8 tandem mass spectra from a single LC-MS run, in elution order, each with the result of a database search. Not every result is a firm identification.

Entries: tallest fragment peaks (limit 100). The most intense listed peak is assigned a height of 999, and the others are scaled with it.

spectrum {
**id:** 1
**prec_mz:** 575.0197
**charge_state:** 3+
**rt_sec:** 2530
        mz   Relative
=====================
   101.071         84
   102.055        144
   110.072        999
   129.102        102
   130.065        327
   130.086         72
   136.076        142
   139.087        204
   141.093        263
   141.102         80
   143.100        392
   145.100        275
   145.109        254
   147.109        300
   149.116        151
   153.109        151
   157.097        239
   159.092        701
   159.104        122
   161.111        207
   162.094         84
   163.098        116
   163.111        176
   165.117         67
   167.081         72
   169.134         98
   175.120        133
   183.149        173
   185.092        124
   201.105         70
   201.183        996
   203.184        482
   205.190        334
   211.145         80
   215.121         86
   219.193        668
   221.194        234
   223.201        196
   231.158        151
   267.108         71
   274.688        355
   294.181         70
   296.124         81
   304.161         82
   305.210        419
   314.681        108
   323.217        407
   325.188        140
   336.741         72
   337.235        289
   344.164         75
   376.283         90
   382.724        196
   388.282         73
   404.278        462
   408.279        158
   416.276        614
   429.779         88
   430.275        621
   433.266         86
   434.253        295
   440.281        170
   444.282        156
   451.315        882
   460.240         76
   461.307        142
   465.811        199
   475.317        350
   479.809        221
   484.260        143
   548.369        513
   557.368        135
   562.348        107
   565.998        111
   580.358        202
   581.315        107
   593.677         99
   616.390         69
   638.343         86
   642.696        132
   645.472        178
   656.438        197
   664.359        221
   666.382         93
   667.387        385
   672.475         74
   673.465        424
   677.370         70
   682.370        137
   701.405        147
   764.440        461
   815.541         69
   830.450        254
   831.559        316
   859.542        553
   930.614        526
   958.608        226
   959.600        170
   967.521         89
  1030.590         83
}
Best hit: [iTRAQ8plex]-RLVWVPSEK[iTRAQ8plex] selected as M+1 0.99
Bond coverage: 7 of 8
Explained peaks: {"451.315": "y1", "580.358": "y2", "667.387": "y3", "764.440": "y4", "382.724": "y4++", "461.307": "b1", "231.158": "b1++", "673.465": "b3", "337.235": "b3++", "859.542": "b4", "430.275": "b4++", "958.608": "b5", "479.809": "b5++", "562.348": "y2-H2O", "557.368": "b2-NH3", "656.438": "b3-NH3", "645.472": "a3", "930.614": "a5", "102.055": "imm E", "159.092": "imm W", "305.210": "cleaved tag"}

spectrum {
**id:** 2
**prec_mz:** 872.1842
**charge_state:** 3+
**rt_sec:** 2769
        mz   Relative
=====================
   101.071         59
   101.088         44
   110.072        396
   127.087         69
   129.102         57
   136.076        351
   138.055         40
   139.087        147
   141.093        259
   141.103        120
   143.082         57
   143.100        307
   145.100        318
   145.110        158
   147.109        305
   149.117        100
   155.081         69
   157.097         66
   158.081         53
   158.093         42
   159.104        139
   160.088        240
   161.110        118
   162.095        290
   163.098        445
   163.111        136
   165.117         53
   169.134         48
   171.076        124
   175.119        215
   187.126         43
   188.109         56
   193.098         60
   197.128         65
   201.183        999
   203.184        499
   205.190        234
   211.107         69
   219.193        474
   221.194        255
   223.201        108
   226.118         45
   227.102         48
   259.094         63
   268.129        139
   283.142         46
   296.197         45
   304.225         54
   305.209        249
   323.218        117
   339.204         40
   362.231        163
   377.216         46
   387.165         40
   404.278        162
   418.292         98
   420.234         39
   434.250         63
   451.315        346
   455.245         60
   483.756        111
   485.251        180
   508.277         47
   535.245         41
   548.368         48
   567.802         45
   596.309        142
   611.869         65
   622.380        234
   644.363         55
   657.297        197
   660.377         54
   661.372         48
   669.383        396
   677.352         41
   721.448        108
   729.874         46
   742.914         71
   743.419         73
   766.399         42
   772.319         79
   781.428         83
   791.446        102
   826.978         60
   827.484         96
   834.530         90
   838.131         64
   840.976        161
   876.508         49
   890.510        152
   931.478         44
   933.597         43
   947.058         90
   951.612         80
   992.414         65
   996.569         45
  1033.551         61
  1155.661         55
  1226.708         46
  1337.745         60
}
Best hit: [iTRAQ8plex]-VK[iTRAQ8plex]DRDDFPVVLVGNK[iTRAQ8plex] selected as M+1 0.99
Bond coverage: 11 of 14
Explained peaks: {"451.315": "y1", "622.380": "y3", "721.448": "y4", "834.530": "y5", "933.597": "y6", "404.278": "b1", "951.612": "b3", "611.869": "b5++", "1337.745": "b6", "669.383": "b6++", "742.914": "b7++", "791.446": "b8++", "840.976": "b9++", "890.510": "b10++", "947.058": "b11++", "660.377": "b6-H2O++", "305.209": "cleaved tag", "743.419": "b7++ isotope"}

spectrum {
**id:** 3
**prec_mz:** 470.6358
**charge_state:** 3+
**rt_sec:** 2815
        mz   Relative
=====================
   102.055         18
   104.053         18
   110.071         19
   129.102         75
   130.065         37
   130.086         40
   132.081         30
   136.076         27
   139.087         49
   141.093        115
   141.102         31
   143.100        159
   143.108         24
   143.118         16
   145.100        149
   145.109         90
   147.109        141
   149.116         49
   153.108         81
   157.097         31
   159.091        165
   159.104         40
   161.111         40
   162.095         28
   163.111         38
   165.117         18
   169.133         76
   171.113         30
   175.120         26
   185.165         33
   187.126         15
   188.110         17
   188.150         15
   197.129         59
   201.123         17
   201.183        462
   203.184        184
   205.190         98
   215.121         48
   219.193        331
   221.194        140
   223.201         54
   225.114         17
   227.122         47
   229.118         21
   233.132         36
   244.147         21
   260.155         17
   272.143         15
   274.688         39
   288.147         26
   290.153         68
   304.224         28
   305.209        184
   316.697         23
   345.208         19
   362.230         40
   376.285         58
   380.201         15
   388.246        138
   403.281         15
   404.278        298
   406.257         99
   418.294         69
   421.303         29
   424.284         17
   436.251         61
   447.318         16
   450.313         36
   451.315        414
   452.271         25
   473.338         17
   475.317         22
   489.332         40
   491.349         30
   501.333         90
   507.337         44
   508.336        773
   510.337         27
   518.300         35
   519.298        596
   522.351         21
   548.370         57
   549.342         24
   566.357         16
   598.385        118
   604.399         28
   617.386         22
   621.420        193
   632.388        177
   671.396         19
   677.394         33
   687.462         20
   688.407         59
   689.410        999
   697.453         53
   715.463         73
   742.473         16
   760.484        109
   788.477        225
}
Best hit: [iTRAQ8plex]-VDLGVLGK[iTRAQ8plex] selected as M+1 0.99
Bond coverage: 6 of 7
Explained peaks: {"451.315": "y1", "508.336": "y2", "621.420": "y3", "404.278": "b1", "632.388": "b3", "689.410": "b4", "788.477": "b5", "760.484": "y5-NH3", "671.396": "b4-H2O", "376.285": "a1", "604.399": "a3", "129.102": "internal GV-CO", "143.118": "internal LG-CO", "157.097": "internal GV", "171.113": "internal LG", "201.123": "internal DL-CO", "229.118": "internal DL", "305.209": "cleaved tag"}

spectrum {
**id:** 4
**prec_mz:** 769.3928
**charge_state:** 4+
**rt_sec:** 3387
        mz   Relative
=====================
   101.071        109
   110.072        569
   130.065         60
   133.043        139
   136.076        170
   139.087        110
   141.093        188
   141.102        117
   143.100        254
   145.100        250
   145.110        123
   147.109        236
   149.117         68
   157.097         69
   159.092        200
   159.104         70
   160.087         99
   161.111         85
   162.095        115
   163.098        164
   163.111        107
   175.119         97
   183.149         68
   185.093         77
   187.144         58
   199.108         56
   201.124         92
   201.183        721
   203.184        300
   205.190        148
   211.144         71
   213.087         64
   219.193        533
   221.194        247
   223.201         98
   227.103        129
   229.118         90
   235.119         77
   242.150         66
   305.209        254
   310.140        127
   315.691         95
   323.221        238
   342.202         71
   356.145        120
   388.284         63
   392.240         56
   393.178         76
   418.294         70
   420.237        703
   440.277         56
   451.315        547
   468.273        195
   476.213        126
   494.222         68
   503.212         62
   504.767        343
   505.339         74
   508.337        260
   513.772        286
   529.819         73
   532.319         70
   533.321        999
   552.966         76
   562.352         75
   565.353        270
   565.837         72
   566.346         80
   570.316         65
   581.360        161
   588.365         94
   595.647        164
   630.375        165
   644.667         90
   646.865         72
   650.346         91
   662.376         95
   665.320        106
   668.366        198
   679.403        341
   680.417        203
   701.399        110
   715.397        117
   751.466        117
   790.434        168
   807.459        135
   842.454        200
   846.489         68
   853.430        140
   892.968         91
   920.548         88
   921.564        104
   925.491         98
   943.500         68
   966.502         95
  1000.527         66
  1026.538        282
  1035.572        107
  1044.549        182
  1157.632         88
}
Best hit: [iTRAQ8plex]-YLVALGHAYHPEEFVC[Carbamidomethyl]SQC[Carbamidomethyl]GK[iTRAQ8plex] selected as M+1 0.98
Bond coverage: 13 of 20
Explained peaks: {"451.315": "y1", "508.337": "y2", "668.366": "y3", "468.273": "b1", "581.360": "b2", "680.417": "b3", "751.466": "b4", "921.564": "b6", "529.819": "b7++", "646.865": "b9++", "715.397": "b10++", "892.968": "b13++", "595.647": "b13+++", "966.502": "b14++", "644.667": "b14+++", "440.277": "a1", "242.150": "internal ALG", "356.145": "internal PEE", "503.212": "internal PEEF", "101.071": "imm Q", "110.072": "imm H", "133.043": "imm C(cam)", "136.076": "imm Y", "305.209": "cleaved tag"}

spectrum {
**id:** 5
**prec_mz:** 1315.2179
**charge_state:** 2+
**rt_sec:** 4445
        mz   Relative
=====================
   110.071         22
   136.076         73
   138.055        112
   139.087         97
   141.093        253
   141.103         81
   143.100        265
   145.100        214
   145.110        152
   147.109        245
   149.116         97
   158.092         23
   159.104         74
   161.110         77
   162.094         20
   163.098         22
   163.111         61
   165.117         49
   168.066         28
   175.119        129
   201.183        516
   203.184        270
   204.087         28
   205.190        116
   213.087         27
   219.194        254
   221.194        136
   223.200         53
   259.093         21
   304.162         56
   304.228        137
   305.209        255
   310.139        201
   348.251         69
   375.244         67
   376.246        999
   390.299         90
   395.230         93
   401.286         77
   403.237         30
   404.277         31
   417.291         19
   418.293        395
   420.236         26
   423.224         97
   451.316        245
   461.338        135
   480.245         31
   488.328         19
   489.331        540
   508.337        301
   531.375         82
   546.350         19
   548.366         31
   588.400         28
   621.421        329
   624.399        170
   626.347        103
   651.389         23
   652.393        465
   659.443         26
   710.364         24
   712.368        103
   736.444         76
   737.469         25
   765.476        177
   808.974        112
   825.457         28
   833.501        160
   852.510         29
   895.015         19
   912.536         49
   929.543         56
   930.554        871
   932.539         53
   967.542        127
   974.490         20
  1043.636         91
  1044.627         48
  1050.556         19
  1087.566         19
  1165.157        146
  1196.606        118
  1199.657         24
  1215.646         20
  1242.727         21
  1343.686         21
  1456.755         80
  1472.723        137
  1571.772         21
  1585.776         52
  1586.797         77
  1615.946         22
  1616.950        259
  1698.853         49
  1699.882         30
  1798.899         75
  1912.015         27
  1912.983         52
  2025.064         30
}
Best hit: [iTRAQ8plex]-ALYLSDNDFEILPPDIGK[iTRAQ8plex] selected as M+1 0.99
Bond coverage: 16 of 17
Explained peaks: {"451.316": "y1", "508.337": "y2", "621.421": "y3", "736.444": "y4", "833.501": "y5", "930.554": "y6", "1043.636": "y7", "376.246": "b1", "489.331": "b2", "652.393": "b3", "765.476": "b4", "852.510": "b5", "967.542": "b6", "1196.606": "b8", "1343.686": "b9", "1472.723": "b10", "912.536": "y6-H2O", "348.251": "a1", "461.338": "a2", "624.399": "a3", "213.087": "internal PD", "310.139": "internal PPD", "423.224": "internal LPPD", "480.245": "internal PPDIG", "136.076": "imm Y", "305.209": "cleaved tag"}

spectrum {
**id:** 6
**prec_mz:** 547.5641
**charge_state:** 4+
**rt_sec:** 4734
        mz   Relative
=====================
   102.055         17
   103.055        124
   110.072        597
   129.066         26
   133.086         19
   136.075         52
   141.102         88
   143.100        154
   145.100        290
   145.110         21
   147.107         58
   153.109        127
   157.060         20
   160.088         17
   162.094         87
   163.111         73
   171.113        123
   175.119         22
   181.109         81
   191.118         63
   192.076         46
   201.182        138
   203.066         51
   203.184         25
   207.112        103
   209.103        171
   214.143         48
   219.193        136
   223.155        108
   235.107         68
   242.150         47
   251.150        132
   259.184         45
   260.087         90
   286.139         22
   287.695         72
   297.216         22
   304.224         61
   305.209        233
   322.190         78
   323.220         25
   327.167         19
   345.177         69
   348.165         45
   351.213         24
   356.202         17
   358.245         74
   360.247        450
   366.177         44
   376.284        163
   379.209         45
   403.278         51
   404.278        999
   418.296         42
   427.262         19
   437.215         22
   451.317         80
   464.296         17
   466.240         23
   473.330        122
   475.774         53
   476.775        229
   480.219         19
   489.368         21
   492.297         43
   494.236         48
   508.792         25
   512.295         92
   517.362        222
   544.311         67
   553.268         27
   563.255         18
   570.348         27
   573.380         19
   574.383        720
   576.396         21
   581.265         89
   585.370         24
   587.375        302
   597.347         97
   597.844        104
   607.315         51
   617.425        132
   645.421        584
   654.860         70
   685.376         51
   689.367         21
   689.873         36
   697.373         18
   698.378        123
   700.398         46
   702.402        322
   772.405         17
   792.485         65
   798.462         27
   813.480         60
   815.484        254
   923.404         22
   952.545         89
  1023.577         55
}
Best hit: none found

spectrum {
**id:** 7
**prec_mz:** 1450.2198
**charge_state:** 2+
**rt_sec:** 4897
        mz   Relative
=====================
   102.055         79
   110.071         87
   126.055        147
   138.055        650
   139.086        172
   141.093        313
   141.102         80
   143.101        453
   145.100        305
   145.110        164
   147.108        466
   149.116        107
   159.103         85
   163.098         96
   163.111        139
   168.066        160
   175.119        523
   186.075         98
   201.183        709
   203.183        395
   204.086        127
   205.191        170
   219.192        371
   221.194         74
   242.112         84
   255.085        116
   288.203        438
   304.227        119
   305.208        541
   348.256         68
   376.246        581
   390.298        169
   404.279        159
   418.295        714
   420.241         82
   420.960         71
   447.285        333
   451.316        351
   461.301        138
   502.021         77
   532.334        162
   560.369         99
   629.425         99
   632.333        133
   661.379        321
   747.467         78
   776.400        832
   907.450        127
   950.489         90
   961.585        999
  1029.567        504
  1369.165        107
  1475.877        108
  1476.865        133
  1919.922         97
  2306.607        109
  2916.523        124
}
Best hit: [iTRAQ8plex]-LNEDMAC[Carbamidomethyl]SVAGITSDANVLTNELR selected as M+2 0.90
Bond coverage: 10 of 23
Explained peaks: {"175.119": "y1", "288.203": "y2", "632.333": "y5", "1029.567": "y9", "1919.922": "y18", "418.295": "b1", "532.334": "b2", "661.379": "b3", "776.400": "b4", "907.450": "b5", "390.298": "a1", "102.055": "imm E"}

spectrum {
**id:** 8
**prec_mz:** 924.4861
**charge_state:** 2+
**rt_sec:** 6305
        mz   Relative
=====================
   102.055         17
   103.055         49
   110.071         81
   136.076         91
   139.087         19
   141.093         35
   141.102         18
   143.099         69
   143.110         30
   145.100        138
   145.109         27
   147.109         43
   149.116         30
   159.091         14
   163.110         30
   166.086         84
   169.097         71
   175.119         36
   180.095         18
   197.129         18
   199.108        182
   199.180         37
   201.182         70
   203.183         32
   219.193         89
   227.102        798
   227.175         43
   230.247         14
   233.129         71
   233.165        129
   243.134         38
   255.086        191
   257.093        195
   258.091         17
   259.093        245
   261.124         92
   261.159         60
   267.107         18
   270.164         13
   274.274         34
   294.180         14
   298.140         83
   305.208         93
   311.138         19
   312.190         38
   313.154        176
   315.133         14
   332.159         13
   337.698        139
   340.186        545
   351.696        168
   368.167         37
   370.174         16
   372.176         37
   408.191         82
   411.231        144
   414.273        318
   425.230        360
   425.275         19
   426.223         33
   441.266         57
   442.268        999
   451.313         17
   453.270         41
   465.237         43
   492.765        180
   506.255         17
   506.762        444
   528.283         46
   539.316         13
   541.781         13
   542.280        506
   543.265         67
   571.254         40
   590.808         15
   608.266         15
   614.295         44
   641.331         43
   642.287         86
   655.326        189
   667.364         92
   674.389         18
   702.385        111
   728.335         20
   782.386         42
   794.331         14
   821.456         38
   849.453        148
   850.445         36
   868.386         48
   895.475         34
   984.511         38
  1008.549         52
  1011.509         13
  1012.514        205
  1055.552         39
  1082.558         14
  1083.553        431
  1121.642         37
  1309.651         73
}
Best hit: [iTRAQ8plex]-HPYFYAPELLFF 0.99
Precursor mass error: -1.3 ppm
Bond coverage: 10 of 11
Explained peaks: {"166.086": "y1", "313.154": "y2", "442.268": "b1", "539.316": "b2", "702.385": "b3", "849.453": "b4", "1012.514": "b5", "1083.553": "b6", "542.280": "b6++", "590.808": "b7++", "1309.651": "b8", "655.326": "b8++", "414.273": "a1", "674.389": "a3", "821.456": "a4", "1055.552": "a6", "298.140": "internal APE", "332.159": "internal YAP", "340.186": "internal PEL", "408.191": "internal PYF", "453.270": "internal PELL", "571.254": "internal PYFY", "642.287": "internal PYFYA", "102.055": "imm E", "110.071": "imm H", "136.076": "imm Y"}

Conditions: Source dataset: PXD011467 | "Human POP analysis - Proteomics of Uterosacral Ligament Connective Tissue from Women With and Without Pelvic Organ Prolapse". The sample material stems from Homo sapiens. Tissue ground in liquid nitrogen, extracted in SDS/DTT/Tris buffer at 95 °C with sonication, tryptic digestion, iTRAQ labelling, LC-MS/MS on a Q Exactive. Conditions of this sample: material: uterosacral ligament connective tissue. The protease used was trypsin. The measurements were made on Q Exactive.